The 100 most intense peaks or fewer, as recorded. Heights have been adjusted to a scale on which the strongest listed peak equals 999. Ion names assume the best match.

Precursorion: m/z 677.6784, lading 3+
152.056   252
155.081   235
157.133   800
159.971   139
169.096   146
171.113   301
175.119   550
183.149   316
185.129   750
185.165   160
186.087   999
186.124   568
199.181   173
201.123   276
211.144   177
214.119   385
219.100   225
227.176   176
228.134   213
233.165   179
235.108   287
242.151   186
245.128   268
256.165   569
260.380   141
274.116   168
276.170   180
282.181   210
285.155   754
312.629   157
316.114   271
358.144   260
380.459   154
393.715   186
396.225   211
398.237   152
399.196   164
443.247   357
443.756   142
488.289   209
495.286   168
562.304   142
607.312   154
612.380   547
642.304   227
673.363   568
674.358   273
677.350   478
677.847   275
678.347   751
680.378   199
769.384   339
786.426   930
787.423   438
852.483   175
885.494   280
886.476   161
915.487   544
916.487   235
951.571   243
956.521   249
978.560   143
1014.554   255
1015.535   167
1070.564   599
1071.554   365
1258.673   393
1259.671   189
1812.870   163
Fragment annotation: 175.119 is y1 +R, 488.289 is y4 +AIE, 673.363 is y6 +NA, 915.487 is y8 +EL, 1014.554 is y9 +V, 1258.673 is y11 +PF, 185.129 is b2 +AL, 256.165 is b3 +A, 398.237 is b5 +AA, 642.304 is b7 +ED, 157.133 is a2, 214.119 is AAA internal, 316.114 is AED internal, 916.487 is y8 isotope, 1259.671 is y11 isotope
Candidate: ALAAAEDMPFVELNAAIER
Confidence in the match: 99%
Formula: C89H143N23O29S | Calculated monoisotopic mass: 2030.0143 Da | Mass error: -0.4 ppm | Explained intensity: 28% | Backbone bonds with an ion: 10 of 18 | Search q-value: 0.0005 | Source protein: Shikimate kinase (bzdR, Q1LP17) | Protein positions: 164-182

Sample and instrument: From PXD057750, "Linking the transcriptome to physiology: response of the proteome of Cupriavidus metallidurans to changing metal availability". Taxonomy: Cupriavidus metallidurans CH34. Cupriavidus metallidurans CH34 and its plasmid-free derivative AE104 were challenged with a toxic metal mix or starved of metals with EDTA and compared with untreated controls. Label-free bottom-up proteomics measured the proteome changes after 3 hours (1.5 cell duplications), in soluble and membrane fractions. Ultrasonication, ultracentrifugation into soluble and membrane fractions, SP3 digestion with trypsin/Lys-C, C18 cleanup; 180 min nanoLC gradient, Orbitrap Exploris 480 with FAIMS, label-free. Recorded for this sample: medium: Tris-buffered mineral salt medium with sodium gluconate. Enzyme: trypsin. Precursors were fragmented using HCD; instrument: Orbitrap Exploris 480.